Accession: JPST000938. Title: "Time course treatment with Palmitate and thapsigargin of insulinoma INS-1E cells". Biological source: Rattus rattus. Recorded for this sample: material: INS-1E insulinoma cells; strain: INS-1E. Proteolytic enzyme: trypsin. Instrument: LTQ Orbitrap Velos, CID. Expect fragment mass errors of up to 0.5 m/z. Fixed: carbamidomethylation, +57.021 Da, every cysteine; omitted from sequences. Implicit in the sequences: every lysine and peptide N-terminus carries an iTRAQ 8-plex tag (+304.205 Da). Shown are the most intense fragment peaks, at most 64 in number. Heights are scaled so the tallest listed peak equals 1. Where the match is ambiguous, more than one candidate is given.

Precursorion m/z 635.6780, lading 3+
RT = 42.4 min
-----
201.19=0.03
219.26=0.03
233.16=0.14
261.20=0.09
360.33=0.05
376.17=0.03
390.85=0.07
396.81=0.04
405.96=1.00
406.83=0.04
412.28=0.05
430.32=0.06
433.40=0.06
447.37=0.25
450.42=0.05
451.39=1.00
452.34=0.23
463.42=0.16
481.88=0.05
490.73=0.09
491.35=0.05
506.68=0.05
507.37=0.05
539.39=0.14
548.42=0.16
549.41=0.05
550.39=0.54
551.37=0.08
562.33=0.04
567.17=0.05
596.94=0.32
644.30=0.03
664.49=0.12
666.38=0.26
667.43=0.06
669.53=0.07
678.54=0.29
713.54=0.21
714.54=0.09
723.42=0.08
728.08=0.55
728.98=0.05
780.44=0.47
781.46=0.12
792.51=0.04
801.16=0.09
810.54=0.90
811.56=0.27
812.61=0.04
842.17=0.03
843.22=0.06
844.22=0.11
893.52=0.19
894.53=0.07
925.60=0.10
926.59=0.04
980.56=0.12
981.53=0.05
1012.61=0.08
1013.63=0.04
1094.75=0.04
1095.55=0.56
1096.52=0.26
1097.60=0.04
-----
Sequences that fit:
1) M(+15.99)DVGGLSDPYVK (confidence 0.99)
Mods: oxidation on M1; Formula: C70[13C]14H137N19[15N]2O26S; Mass error: -2.8 ppm; Intensity explained: 82%; Backbone bonds with an ion: 9 of 11; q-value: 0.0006; Measured neutral mass: 1904.012 Da
Matched peaks:
-----
201.19=0.03 (?)
219.26=0.03 (?)
233.16=0.14 (?)
261.20=0.09 (?)
360.33=0.05 (?)
376.17=0.03 (?)
390.85=0.07 (?)
396.81=0.04 (?)
405.96=1.00 (y4++)
406.83=0.04 (?)
412.28=0.05 (?)
430.32=0.06 (?)
433.40=0.06 (y1-H2O)
447.37=0.25 (b6++)
450.42=0.05 (?)
451.39=1.00 (y1)
452.34=0.23 (?)
463.42=0.16 (y5++)
481.88=0.05 (b7-H2O++)
490.73=0.09 (b7++)
491.35=0.05 (?)
506.68=0.05 (?)
507.37=0.05 (?)
539.39=0.14 (a2 or b8-H2O++)
548.42=0.16 (b8++)
549.41=0.05 (?)
550.39=0.54 (y2)
551.37=0.08 (y2 isotope)
562.33=0.04 (?)
567.17=0.05 (?)
596.94=0.32 (b9++)
644.30=0.03 (?)
664.49=0.12 (?)
666.38=0.26 (b3)
667.43=0.06 (b3 isotope)
669.53=0.07 (?)
678.54=0.29 (b10++)
713.54=0.21 (y3)
714.54=0.09 (y3 isotope)
723.42=0.08 (b4)
728.08=0.55 (b11++)
728.98=0.05 (?)
780.44=0.47 (b5)
781.46=0.12 (b5 isotope)
792.51=0.04 (y4-H2O)
801.16=0.09 (?)
810.54=0.90 (y4)
811.56=0.27 (y4 isotope)
812.61=0.04 (?)
842.17=0.03 (?)
843.22=0.06 (?)
844.22=0.11 (?)
893.52=0.19 (b6)
894.53=0.07 (b6 isotope)
925.60=0.10 (y5)
926.59=0.04 (y5 isotope)
980.56=0.12 (b7)
981.53=0.05 (b7 isotope)
1012.61=0.08 (y6)
1013.63=0.04 (y6 isotope)
1094.75=0.04 (?)
1095.55=0.56 (b8)
1096.52=0.26 (b8 isotope)
1097.60=0.04 (?)
-----